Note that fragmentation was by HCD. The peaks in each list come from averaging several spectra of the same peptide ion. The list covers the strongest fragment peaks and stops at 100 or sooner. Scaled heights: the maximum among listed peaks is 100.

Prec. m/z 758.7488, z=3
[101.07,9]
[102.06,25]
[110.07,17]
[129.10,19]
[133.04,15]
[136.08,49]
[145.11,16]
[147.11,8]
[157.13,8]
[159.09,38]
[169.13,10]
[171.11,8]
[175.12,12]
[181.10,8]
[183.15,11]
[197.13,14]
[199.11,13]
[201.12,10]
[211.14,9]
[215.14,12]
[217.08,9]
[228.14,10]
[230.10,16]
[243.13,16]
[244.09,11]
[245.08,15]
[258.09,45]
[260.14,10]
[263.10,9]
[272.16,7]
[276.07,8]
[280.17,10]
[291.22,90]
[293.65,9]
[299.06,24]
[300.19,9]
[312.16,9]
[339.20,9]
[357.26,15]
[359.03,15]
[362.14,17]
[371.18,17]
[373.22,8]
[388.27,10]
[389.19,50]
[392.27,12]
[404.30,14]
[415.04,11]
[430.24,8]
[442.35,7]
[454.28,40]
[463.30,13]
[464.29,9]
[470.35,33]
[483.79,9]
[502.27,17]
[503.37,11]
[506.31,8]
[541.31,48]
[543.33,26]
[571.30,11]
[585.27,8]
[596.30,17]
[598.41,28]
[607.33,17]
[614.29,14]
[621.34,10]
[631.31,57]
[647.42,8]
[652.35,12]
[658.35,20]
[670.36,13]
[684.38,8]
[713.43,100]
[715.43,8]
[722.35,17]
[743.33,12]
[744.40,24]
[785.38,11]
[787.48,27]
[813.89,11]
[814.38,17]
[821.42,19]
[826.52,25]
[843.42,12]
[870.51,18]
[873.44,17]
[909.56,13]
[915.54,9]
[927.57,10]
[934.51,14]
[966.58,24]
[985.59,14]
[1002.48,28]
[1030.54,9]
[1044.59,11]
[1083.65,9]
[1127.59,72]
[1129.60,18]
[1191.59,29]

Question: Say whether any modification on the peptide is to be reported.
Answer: Yes, an iTRAQ 4-plex tag on the N-terminus, carbamidomethylation on C11 and oxidation on M18.

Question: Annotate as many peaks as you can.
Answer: y1 (175.12); y5 (607.33); y6 (722.35); y7 (821.42); y8 (934.51); y10 (1191.59); y10(2+) (596.30); b2 (357.26); b3 (470.35); b4 (598.41); b5 (713.43); b6 (826.52); b7 (927.57); b9 (1083.65); y4-64 (430.24); y5-64 (543.33); y6-64 (658.35); y8-64 (870.51); y9-64 (1030.54); y10-64 (1127.59); b7-18 (909.56); b8-18 (966.58); a3 (442.35); int. LTG (272.16); int. PC[+57.0215]I (371.18); int. PC[+57.0215]IVD (585.27); Imm-Q (101.07); Imm-C(cam) (133.04); intact tag (145.11)

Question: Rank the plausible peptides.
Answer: [+144.1021]-VLLQDLTGVPC[+57.0215]IVDLATM[+15.9949]R (secure)